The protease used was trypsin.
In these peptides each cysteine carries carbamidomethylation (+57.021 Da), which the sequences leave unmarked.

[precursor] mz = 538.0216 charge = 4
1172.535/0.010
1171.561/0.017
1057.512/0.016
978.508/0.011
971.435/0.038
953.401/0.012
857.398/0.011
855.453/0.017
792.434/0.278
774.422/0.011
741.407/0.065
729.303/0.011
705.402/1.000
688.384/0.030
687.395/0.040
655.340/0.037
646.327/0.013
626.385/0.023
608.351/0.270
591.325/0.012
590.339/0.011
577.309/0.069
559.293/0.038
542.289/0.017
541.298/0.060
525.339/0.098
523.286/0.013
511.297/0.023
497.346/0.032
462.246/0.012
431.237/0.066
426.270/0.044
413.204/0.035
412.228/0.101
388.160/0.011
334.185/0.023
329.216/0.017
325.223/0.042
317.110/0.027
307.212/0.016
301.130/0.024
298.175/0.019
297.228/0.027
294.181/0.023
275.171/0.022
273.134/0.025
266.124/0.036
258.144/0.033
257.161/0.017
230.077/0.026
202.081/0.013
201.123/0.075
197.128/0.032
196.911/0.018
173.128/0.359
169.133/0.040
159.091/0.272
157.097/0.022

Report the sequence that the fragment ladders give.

Neutral mass 2148.057 Da (precursor m/z 538.0216, 4+).

The y series goes from the C-terminus, and its starting value is water plus a proton (19.018):
y2 275.171: +256.153 = maybe K + Q; order not shown
y3 412.228: +137.057 = H
y4 511.297: +99.069 = V
y5 608.351: +97.054 = P
y6 705.402: +97.051 = P
y7 792.434: +87.032 = S
y8 978.508: +186.074 = W
Between the last y ion and the whole peptide (MH+): 1170.56 = a gap, left open

b-ion series, N-terminus onward, starting at 1.007 (a proton):
b2 201.123: +200.116 = maybe L/I + S, or T + V; order not shown
b3 329.216: +128.093 = K
b4 426.270: +97.054 = P
b5 525.339: +99.069 = V
b6 626.385: +101.046 = T
b7 741.407: +115.022 = D
b8 855.453: +114.046 = N
b10 1057.512: +202.059 = maybe A + M, or D + S; order not shown
b11 1171.561: +114.049 = N

So far the sequence reads (200.116 Da)KPVTDN(202.059 Da)NWSPPVH(256.153 Da), with masses in place of the unread parts.

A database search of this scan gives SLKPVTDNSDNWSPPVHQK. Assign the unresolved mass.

SL accounts for the 200.116 gap (calc. 200.116).
SD accounts for the 202.059 gap (calc. 202.059).
QK accounts for the 256.153 gap (calc. 256.154).
Calculated mass 2148.060 Da; observed 2148.057 Da.

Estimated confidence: 0.99
Ion assignments:
- y2, 275.17
- y3, 412.23
- y4, 511.30
- y5, 608.35
- y6, 705.40
- y7, 792.43
- y8, 978.51
- b2, 201.12
- b3, 329.22
- b4, 426.27
- b5, 525.34
- b6, 626.39
- b7, 741.41
- b8, 855.45
- b10, 1057.51
- b11, 1171.56
- y2-H2O, 257.16
- y2-NH3, 258.14
- y5-NH3, 591.33
- y7-H2O, 774.42
- a2, 173.13
- a5, 497.35
- PV-CO internal, 169.13
- PV internal, 197.13
- NS internal, 202.08
- DN internal, 230.08
- HQ internal, 266.12
- NW-CO internal, 273.13
- PPV internal, 294.18
- PVT internal, 298.18
- NW internal, 301.13
- DNS internal, 317.11
- KPV internal, 325.22
- PVH internal, 334.19
- NWS internal, 388.16
- PVTD internal, 413.20
- PPVH internal, 431.24
- PVHQ internal, 462.25
- PPVHQ internal, 559.29
- W immonium, 159.09